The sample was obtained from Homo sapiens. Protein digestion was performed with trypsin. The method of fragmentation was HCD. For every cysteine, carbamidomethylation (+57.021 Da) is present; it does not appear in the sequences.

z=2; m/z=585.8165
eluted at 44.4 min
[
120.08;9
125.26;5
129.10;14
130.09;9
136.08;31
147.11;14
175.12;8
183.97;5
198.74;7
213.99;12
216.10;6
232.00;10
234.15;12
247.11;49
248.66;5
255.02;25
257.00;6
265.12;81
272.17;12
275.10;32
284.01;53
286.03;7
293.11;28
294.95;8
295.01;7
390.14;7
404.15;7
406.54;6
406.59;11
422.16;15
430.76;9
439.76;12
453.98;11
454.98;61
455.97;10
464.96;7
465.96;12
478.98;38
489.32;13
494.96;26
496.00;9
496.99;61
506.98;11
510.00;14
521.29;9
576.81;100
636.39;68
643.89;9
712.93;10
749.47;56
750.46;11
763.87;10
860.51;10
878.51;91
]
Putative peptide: EYEIFRVSK
Conf.: near certain
Runners-up: none found
Modified residues: none
Formula: C54H83N13O16
Theoretical neutral mass: 1169.6081 Da
Share of listed intensity explained: 53%
Backbone bonds with an ion: 7 of 8
From protein: Nephrocystin-3 (NPHP3, Q7Z494)
Position in protein: 97-105
Protein's organism: Homo sapiens
Residues whose order the peaks leave open: R6-V7
Fragment annotation: [(147.11, "y1"), (234.15, "y2"), (489.32, "y4"), (636.39, "y5"), (749.47, "y6"), (878.51, "y7"), (439.76, "y7²⁺"), (521.29, "y8²⁺"), (293.11, "b2"), (422.16, "b3"), (129.10, "y1-H2O"), (130.09, "y1-NH3"), (860.51, "y7-H2O"), (430.76, "y7-H2O²⁺"), (275.10, "b2-H2O"), (404.15, "b3-H2O"), (265.12, "a2"), (576.81, "precursor-H2O²⁺"), (120.08, "immonium F"), (136.08, "immonium Y")]